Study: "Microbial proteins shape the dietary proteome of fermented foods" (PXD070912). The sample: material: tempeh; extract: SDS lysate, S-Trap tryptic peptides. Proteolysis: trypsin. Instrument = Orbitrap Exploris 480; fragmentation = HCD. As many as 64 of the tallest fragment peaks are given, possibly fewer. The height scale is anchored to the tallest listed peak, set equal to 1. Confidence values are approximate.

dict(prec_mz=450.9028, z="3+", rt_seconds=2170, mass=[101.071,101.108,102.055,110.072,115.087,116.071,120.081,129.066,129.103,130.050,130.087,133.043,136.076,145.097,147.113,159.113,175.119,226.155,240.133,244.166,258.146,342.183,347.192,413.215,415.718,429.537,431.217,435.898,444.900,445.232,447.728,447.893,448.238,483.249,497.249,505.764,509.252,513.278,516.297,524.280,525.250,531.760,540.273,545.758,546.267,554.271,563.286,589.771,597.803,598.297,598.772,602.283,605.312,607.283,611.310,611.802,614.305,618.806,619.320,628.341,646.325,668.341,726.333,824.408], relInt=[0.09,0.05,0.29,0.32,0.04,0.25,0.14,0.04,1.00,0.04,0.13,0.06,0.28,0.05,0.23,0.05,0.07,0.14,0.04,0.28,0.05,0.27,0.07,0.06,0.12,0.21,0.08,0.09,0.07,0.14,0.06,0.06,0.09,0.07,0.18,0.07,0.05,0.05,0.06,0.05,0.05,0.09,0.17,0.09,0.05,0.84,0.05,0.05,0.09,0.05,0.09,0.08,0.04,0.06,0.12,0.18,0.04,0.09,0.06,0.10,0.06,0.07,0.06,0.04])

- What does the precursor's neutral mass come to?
  1349.687 Da. Working: subtract the proton mass 1.00728 from the m/z, then multiply by 3.

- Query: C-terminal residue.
  Lysine (K).

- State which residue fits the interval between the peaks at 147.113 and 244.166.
  The two peaks differ by 97.053; this matches proline (P), residue mass 97.053.

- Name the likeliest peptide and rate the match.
  RPSRADFYNPK (99%)

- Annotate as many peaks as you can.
  101.11 imm. K
120.08 imm. F
129.10 y1-H2O
130.09 y1-NH3
136.08 imm. Y
147.11 y1
226.16 y2-H2O
244.17 y2
342.18 b6(2+)
415.72 b7(2+)
444.90 precursor-H2O(3+)
445.23 precursor-NH3(3+)
497.25 b8(2+)
540.27 y9-H2O(2+)
545.76 b9-NH3(2+)
554.27 b9(2+)
597.80 y10(2+)
668.34 y5

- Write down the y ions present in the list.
  y1, y2, y5 and y10.

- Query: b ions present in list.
  b6, b7, b8 and b9.

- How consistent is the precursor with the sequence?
  Taking 450.9020 as the calculated m/z, the error equals +1.9 ppm.